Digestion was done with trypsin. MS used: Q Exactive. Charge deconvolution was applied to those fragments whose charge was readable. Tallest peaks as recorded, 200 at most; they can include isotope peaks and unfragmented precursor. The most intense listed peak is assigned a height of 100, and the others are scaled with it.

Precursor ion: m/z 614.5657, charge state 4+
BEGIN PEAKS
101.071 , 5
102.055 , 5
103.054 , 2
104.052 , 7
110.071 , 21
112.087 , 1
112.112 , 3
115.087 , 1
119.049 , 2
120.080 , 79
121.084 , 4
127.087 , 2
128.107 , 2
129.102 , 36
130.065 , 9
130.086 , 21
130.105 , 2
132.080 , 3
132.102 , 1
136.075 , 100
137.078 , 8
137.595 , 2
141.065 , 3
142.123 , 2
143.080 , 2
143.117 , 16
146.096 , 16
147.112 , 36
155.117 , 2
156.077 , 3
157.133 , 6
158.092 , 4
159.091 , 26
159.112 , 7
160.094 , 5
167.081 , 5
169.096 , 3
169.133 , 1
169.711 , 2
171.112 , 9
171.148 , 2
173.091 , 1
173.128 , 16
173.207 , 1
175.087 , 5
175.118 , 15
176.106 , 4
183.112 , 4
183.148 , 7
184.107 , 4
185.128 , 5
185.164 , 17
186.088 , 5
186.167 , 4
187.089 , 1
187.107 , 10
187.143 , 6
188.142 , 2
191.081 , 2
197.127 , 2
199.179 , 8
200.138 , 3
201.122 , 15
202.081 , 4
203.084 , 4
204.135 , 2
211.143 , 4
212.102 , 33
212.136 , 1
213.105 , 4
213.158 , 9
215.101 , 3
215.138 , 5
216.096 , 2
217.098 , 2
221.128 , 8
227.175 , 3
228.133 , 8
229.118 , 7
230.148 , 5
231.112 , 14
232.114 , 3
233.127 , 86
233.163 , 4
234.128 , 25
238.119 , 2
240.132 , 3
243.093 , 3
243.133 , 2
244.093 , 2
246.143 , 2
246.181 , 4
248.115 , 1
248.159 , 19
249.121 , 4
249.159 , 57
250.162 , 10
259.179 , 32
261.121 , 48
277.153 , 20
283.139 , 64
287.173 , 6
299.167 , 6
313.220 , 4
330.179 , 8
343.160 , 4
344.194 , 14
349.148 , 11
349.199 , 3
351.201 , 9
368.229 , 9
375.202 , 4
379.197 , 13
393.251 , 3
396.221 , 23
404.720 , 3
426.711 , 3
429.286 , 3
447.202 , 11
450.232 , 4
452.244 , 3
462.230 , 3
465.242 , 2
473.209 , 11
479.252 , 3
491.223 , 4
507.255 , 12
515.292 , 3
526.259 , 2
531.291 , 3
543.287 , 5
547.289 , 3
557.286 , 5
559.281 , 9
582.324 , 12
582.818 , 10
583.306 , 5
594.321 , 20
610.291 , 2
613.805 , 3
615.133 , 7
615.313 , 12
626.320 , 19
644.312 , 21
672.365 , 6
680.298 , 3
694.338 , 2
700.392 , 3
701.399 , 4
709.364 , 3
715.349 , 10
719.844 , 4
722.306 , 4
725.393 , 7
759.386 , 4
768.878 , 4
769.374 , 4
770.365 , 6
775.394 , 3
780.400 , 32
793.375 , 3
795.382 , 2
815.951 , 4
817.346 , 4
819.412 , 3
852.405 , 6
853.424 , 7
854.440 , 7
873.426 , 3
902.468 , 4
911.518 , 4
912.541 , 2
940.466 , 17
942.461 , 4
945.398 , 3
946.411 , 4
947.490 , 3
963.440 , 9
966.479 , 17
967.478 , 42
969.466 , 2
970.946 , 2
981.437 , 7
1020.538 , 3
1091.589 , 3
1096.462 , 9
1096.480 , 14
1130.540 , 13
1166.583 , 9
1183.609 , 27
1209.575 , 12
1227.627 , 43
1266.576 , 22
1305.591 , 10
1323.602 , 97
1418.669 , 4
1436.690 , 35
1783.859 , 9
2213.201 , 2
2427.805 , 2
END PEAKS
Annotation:
y1 +K: 147.112
y2 +T: 248.159
y3 +M: 379.197
y4 +A: 450.232
y5 +G: 507.255
y6 +H: 644.312
y7 +A: 715.349
y8 +H: 852.405
y8(2+): 426.711
y9 +E: 981.437
y9(2+): 491.223
y10 +D: 1096.480
y12 +GI: 1266.576
y13 +G: 1323.602
y14 +L: 1436.690
y17 +FTV: 1783.859
b2 +IY: 277.153
b5 +PNA: 559.281
b6 +I: 672.365
b22(3+): 770.365
y1-H2O: 129.102
y1-NH3: 130.086
y2-H2O: 230.148
y9-H2O: 963.440
y13-H2O: 1305.591
y14-H2O: 1418.669
y18-NH3(2+): 940.466
b8-H2O: 902.468
b18-NH3(2+): 966.479
a2: 249.159
a5: 531.291
internal LG-CO: 143.117
internal AI-CO: 157.133
internal NA-CO: 158.092
internal LG: 171.112
internal TV-CO: 173.128
internal AM-CO: 175.087
internal TV-H2O: 183.112
internal PN-CO: 184.107
internal AI: 185.128
internal VL-CO: 185.164
internal NA: 186.088
internal TV: 201.122
internal AM: 203.084
internal PN: 212.102
internal VL: 213.158
internal FT-CO: 221.128
internal LGG: 228.133
internal ID: 229.118
internal FT-H2O: 231.112
internal YP-CO: 233.127
internal FT: 249.121
internal YP: 261.121
internal PNA: 283.139
internal NAI: 299.167
internal GGID: 343.160
internal PNAI: 396.221
internal PNAIF: 543.287
imm(E): 102.055
imm(M): 104.052
imm(H): 110.071
imm(F): 120.080
imm(Y): 136.075
imm(F) isotope: 121.084
y1-H2O isotope: 130.105
imm(Y) isotope: 137.078
internal VL-CO isotope: 186.167
internal NA isotope: 187.089
internal PN isotope: 213.105
internal FT-H2O isotope: 232.114
internal YP-CO isotope: 234.128
a2 isotope: 250.162
Top hit: IYPNAIFTVLGGIDEHAHGAMTK
Confidence: 99%
Modified residues: none | Theoretical neutral mass: 2454.2366 Da | Precursor error: -1.2 ppm | Cleavages seen: 16 of 22 | Precursor neutral mass: 2454.234 Da